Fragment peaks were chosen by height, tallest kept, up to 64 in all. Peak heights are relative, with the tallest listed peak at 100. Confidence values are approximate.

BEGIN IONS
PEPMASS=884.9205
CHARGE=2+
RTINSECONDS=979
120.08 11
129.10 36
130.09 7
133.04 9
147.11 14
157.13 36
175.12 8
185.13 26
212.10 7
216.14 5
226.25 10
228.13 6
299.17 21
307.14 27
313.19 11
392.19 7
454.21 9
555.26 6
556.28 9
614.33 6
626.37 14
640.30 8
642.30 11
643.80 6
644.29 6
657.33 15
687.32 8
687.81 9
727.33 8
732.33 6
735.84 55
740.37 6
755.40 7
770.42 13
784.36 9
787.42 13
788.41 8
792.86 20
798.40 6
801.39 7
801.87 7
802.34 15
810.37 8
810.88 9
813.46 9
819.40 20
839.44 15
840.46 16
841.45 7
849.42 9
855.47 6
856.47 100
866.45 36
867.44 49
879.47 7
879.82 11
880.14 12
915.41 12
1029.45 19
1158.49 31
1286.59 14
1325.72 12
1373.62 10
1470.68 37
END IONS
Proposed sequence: AINPSKENLC(cam)STFC(cam)K [almost certain]
Formula: C74H121N21O25S2; Calculated mass: 1767.8284 Da; Mass error: -1.1 ppm; Share of listed intensity explained: 51%; Bonds covered: 14 of 14; From protein: Alpha-S2-casein (CSN1S2, P02663); Order not fixed by the main ion series: none
Fragment matches: y(1) +K (147.11) | y(2) +C(cam) (307.14) | y(3) +F (454.21) | y(4) +T (555.26) | y(5) +S (642.30) | y(6) +C(cam) (802.34) | y(7) +L (915.41) | y(8) +N (1029.45) | y(9) +E (1158.49) | y(10) +K (1286.59) | y(10)++ (643.80) | y(11) +S (1373.62) | y(11)++ (687.32) | y(12) +P (1470.68) | y(12)++ (735.84) | y(13)++ +N (792.86) | y(14)++ +I (849.42) | b(2) +AI (185.13) | b(3) +N (299.17) | y(1)-H2O (129.10) | y(1)-NH3 (130.09) | y(12)-NH3++ (727.33) | y(13)-NH3++ (784.36) | a(2) (157.13) | internal-NP (212.10) | internal-SK (216.14) | internal-PSK (313.19) | internal-PSKEN (556.28) | Imm-F (120.08) | Imm-C(cam) (133.04)

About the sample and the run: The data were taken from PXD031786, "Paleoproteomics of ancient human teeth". Species: Homo sapiens. Recorded for this sample: material: ancient tooth. Digested with trypsin. The experiment used Orbitrap Exploris 480 as its mass spectrometer.